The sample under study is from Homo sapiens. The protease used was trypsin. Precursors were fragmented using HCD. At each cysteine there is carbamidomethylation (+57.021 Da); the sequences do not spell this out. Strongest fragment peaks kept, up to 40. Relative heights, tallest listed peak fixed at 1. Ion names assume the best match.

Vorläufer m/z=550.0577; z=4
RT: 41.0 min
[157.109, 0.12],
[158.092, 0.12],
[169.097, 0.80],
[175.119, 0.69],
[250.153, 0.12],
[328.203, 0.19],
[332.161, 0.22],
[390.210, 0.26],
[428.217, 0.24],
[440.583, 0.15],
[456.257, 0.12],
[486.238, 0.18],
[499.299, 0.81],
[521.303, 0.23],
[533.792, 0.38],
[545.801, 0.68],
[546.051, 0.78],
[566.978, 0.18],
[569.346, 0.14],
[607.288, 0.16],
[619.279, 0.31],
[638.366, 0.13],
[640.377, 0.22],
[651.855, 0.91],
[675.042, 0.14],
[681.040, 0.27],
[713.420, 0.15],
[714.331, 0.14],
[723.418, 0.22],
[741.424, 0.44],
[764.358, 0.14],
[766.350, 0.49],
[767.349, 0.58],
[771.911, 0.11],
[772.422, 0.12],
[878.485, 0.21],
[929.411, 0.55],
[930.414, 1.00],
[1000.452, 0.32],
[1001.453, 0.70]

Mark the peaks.
175.12	y1 +R
499.30	y5
250.15	y5(2+)
328.20	y6(2+) +R
533.79	y10(2+)
440.58	y12(3+) +PR
681.04	y19(3+)
456.26	b4
569.35	b5 +L
640.38	b6 +A
741.42	b7 +T
878.49	b8 +H
771.91	b14(2+)
566.98	b15(3+) +R
675.04	b19(3+)
157.11	y1-H2O
158.09	y1-NH3
651.86	y12-NH3(2+)
723.42	b7-H2O
545.80	p-NH3(4+)
546.05	p-NH3(4+) isotope

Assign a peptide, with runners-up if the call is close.
REGLLATHPRPGQERPGVAR 99%

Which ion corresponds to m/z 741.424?
You are looking at b7 at m/z 741.424, which corresponds to the first 7 residues (REGLLAT), charge 1+.

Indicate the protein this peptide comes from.
Microtubule-associated protein 1S (MAP1S, Q66K74), residues 484 to 503.